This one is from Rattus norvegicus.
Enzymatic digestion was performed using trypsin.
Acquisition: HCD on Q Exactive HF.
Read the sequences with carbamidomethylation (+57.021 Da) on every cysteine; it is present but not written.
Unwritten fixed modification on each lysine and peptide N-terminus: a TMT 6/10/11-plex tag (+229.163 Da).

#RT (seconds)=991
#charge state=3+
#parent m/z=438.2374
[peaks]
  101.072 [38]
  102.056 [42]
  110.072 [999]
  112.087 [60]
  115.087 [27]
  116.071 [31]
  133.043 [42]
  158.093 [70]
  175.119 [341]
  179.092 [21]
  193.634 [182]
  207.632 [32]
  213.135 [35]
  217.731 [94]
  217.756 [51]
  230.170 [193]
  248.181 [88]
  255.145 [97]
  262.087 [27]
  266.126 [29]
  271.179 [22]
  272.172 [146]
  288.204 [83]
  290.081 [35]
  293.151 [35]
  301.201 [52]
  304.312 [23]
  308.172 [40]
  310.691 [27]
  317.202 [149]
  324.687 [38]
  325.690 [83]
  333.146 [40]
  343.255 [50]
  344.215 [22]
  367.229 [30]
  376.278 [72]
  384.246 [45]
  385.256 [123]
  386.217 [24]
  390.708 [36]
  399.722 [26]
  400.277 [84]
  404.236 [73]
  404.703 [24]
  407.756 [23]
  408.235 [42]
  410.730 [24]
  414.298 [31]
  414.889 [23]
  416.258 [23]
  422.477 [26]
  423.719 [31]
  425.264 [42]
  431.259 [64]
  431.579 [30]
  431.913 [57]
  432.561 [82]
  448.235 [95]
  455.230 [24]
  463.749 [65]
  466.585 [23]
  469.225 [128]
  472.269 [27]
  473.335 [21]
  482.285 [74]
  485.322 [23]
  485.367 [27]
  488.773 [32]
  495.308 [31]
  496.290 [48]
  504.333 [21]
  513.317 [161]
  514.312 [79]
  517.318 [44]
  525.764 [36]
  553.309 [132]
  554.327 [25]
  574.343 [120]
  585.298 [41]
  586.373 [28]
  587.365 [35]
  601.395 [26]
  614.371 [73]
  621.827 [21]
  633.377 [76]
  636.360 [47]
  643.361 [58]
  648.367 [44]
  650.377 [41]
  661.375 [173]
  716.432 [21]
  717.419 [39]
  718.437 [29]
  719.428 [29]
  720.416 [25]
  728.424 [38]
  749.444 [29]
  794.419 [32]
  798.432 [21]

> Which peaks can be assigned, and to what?
y1 +R (175.119) | y2 +L (288.204) | y3 +C (448.235) | y4 +H (585.298) | y4++ (293.151) | b1 +L (343.255) | b2 +A (414.298) | b4 +AE (614.371) | b5 +N (728.424) | y1-NH3 (158.093) | y2-NH3 (271.179) | parent-NH3+++ (432.561) | imm. E (102.056) | imm. H (110.072) | imm. R-NH3 (112.087) | imm. C(cam) (133.043) | intact tag (230.170)

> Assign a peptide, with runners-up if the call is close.
LAAENHCLR (almost certain)
Probably co-isolated: SSLGSHQLPR (3+, m/z 437.59): y2 (272.172) | y3 (385.256) | b2 (404.236) | y4 (513.317) | b3 (517.318) | b4 (574.343) | y5 (650.377) | b5 (661.375) | b6 (798.432)